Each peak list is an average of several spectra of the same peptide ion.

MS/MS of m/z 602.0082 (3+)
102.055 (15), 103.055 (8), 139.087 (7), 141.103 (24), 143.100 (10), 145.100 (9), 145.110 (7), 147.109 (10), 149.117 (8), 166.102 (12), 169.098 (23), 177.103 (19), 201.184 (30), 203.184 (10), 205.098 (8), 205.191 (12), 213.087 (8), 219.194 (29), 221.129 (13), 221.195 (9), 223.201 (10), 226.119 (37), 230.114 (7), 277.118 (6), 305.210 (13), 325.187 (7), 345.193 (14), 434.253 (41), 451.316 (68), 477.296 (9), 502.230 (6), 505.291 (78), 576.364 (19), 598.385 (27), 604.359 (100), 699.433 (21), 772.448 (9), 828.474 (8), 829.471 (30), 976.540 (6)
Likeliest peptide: (itraq8)-EAVPAGFETFK(itraq8), probability 99%
PTMs: an iTRAQ 8-plex tag on the N-terminus and an iTRAQ 8-plex tag on K11 | Chemical formula: C70[13C]14H130N18[15N]2O23 | Matched intensity: 73% | From protein: Cytosol non-specific dipeptidase (pepD, P15288) | Location: 195-205 | Species: Escherichia coli
What each peak is: 451.316 (y1), 598.385 (y2), 699.433 (y3), 828.474 (y4), 434.253 (b1), 505.291 (b2), 604.359 (b3), 772.448 (b5), 829.471 (b6), 976.540 (b7), 477.296 (a2), 576.364 (a3), 141.103 (PA-CO internal), 169.098 (PA internal), 177.103 (GF-CO internal), 205.098 (GF internal), 226.119 (PAG internal), 277.118 (FE internal), 325.187 (VPAG internal), 502.230 (PAGFE internal), 102.055 (Imm-E), 305.210 (cleaved tag)

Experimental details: The sample originates from Escherichia coli. Fragmentation technique: HCD.